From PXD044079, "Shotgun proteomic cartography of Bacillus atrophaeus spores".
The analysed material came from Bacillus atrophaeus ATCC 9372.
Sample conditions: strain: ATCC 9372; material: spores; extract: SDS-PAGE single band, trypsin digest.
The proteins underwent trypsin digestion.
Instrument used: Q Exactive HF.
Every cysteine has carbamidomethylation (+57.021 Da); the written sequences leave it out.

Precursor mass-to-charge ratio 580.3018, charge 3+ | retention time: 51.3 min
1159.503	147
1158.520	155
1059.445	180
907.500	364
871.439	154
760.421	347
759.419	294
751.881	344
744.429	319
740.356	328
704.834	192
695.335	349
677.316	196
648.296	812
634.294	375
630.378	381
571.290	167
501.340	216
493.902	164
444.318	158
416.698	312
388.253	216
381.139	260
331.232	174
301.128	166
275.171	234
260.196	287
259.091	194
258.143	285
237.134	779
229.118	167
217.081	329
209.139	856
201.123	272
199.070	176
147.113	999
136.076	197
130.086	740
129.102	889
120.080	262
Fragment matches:
y1: 147.113
y2: 260.196
y3: 331.232
y4: 444.318
y6: 744.429
y7: 907.500
y12++: 751.881
b2: 237.134
b6: 695.335
b7++: 416.698
b9: 1158.520
b10++: 648.296
b11++: 704.834
b12++: 740.356
y1-H2O: 129.102
y1-NH3: 130.086
b6-H2O: 677.316
a2: 209.139
int ES-H2O: 199.070
int ES: 217.081
int HY: 301.128
immonium Y: 136.076
Best hit: HVLESEHYYHLAIK
ID confidence: 99%
Modifications: none; Molecular formula: C81H119N21O22; Theoretical neutral mass: 1737.8839 Da; Precursor error: -0.2 ppm; Bonds covered: 9 of 13; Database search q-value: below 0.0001; Protein match: DinB-like domain-containing protein (BATR1942_00360, A0ABN3Z8P8); Position in protein: 47-60; Species: Bacillus atrophaeus; Measured neutral mass: 1737.884 Da